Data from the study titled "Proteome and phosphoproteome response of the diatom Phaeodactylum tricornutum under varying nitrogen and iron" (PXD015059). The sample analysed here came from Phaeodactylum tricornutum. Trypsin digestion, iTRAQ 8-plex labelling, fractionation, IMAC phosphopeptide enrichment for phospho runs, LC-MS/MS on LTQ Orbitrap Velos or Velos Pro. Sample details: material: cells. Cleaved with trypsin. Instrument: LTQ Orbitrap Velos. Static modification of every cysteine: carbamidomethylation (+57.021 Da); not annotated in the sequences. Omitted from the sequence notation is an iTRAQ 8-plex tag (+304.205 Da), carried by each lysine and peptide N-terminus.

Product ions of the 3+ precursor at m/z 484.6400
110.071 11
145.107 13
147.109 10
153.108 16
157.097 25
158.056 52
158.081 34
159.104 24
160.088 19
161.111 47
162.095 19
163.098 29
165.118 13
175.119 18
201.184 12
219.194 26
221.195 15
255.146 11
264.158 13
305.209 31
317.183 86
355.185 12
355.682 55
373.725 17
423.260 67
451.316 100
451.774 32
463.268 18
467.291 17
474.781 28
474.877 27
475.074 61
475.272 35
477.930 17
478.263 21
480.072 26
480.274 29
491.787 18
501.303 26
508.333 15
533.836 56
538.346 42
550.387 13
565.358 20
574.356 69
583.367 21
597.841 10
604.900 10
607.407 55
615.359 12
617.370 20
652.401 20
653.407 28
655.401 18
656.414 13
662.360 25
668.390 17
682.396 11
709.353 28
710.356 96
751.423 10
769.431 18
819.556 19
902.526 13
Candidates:
* RGDIVGVK (confidence 90%)
Modified residues: only the fixed ones; Elemental formula: C50[13C]14H114N18[15N]2O17; Calculated mass: 1450.9081 Da; Precursor mass error: -6.8 ppm; Share of listed intensity explained: 26%; Cleavages seen: 5 of 7; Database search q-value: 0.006; Protein: Lysine--tRNA ligase (PHATRDRAFT_42289, B7GAE4); Residues whose order the peaks leave open: R1-D3
Peaks accounted for: [(305.209, "tag ion"), (317.183, "b3++"), (373.725, "b4++"), (423.260, "b5++"), (451.316, "y1"), (451.774, "b6++"), (501.303, "b7++"), (550.387, "y2"), (607.407, "y3"), (819.556, "y5"), (902.526, "b6")]